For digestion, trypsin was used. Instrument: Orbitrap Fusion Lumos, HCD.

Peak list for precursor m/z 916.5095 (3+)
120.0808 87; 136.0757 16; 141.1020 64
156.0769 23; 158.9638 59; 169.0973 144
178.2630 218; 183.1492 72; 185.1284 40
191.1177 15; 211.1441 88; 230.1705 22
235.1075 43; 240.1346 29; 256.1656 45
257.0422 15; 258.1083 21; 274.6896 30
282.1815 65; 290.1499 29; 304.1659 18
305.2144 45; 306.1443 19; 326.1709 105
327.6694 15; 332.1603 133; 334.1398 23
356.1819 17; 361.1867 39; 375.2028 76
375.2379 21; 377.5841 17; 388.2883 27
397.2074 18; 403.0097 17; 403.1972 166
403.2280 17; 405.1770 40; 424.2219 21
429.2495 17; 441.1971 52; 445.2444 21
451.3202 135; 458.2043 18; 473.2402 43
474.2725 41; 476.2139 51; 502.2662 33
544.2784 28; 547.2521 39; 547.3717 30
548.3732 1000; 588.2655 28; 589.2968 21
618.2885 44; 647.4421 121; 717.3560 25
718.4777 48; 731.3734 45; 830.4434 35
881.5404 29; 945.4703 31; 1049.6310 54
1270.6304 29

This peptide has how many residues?
The peptide has 24 residues.

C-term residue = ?
It is lysine (K).

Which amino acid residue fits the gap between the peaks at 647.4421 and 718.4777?
The gap amounts to 71.0356; the matching residue is alanine (A) at residue mass 71.0371.

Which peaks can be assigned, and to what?
451.3202 -> y1 +K[TMTpro], 548.3732 -> y2 +P, 274.6896 -> y2++, 647.4421 -> y3 +V, 718.4777 -> y4 +A, 881.5404 -> y5 +Y, 1049.6310 -> y7 +PA, 185.1284 -> b2 +IA, 256.1656 -> b3 +A, 474.2725 -> b5 +FA, 589.2968 -> b6 +D, 731.3734 -> b8 +AA, 830.4434 -> b9 +V, 945.4703 -> b10 +D, 1270.6304 -> b13 +PID, 141.1020 -> int AP-CO, 169.0973 -> int AP, 183.1492 -> int PI-CO, 211.1441 -> int PI, 235.1075 -> int AY, 240.1346 -> int APA, 258.1083 -> int ADA, 282.1815 -> int PLA, 290.1499 -> int AAF, 306.1443 -> int AYA, 326.1709 -> int DPI, 332.1603 -> int PAY, 334.1398 -> int FAD, 361.1867 -> int AAFA, 403.1972 -> int APAY, 405.1770 -> int AFAD, 429.2495 -> int FPLA, 441.1971 -> int DPID, 473.2402 -> int PIDF, 502.2662 -> int PAYAV, 120.0808 -> immonium F, 136.0757 -> immonium Y, 305.2144 -> intact tag

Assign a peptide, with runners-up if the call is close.
  IAAFADAAVDPIDFPLAPAYAVPK[TMTpro] | 99%

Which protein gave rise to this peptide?
Acetyl-CoA acetyltransferase, mitochondrial (Acat1, Q8QZT1), residues 309 to 332.

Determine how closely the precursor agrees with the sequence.
With a calculated m/z of 916.5042, the error comes to +5.8 ppm.